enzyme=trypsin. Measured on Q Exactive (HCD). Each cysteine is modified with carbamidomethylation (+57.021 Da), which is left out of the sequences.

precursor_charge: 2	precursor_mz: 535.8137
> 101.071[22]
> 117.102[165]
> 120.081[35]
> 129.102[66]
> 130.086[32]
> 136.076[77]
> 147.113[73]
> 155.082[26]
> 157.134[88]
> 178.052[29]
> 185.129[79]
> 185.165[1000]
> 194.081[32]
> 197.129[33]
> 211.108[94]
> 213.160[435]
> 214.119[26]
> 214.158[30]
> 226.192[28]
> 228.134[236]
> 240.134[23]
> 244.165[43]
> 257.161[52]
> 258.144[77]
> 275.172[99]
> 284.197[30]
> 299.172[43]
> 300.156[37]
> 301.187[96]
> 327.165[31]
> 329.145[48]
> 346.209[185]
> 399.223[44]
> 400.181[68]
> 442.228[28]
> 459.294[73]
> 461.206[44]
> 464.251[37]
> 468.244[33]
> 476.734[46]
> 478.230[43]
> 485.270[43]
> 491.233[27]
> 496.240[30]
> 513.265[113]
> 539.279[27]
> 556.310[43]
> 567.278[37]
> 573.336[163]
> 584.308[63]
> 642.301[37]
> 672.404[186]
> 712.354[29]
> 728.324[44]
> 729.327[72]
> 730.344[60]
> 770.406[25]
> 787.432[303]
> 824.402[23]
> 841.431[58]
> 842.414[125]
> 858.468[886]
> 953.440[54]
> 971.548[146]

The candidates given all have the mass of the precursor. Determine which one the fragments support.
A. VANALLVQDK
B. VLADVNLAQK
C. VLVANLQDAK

B, which is VLADVNLAQK. Match counts for b and y ions: 2 for A, 12 for B and 4 for C.

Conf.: 99%
Identified fragments:
185.165 → a2
858.468 → y8
213.160 → b2
787.432 → y7
228.134 → internal NL
672.404 → y6
346.209 → y3
573.336 → y5
971.548 → y9
275.172 → y2
157.134 → internal LA-28
185.129 → internal LA
258.144 → y2-17
459.294 → y4
147.113 → y1
400.181 → internal ADVN
129.102 → y1-18
257.161 → y2-18
329.145 → internal DVN
399.223 → b4
299.172 → internal NLA
556.310 → y5-17
300.156 → internal LAD
130.086 → y1-17
284.197 → b3
442.228 → internal DVNL
214.119 → internal VN
770.406 → y7-17
101.071 → Q immonium